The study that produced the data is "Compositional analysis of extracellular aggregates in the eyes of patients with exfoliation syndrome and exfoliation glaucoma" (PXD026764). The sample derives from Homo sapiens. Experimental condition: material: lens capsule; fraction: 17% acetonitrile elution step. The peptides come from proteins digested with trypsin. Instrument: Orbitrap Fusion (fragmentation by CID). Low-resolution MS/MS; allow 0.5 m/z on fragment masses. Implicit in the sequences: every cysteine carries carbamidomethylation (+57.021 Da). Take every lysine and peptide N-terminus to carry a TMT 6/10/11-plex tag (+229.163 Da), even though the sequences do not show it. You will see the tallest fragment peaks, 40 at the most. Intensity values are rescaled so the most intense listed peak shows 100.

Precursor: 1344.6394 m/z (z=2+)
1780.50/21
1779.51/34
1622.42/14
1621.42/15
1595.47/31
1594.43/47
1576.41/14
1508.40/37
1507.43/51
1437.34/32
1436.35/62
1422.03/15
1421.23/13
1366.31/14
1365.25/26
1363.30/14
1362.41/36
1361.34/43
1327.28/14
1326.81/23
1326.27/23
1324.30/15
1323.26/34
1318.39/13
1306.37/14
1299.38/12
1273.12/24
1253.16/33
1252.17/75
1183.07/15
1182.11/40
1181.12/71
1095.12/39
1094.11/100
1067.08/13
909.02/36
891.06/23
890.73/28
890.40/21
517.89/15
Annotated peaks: 890.40 y17(2+); 891.06 b7-H2O; 909.02 b7; 1067.08 b9; 1094.11 y9; 1095.12 y9 M+1; 1181.12 y10; 1182.11 y10 M+1; 1252.17 y11; 1253.16 y11 M+1; 1306.37 b12-NH3; 1323.26 b12; 1324.30 b12 M+1; 1365.25 y12; 1366.31 y12 M+1; 1436.35 y13; 1437.34 y13 M+1; 1507.43 b14; 1508.40 b14 M+1; 1576.41 b15-H2O; 1594.43 b15; 1595.47 b15 M+1; 1621.42 y15; 1622.42 y15 M+1; 1779.51 y17; 1780.50 y17 M+1
Proposed sequence: FTSAGSEGTGQALASPGSCLEEFR
Conf.: leaning
Other possibilities: none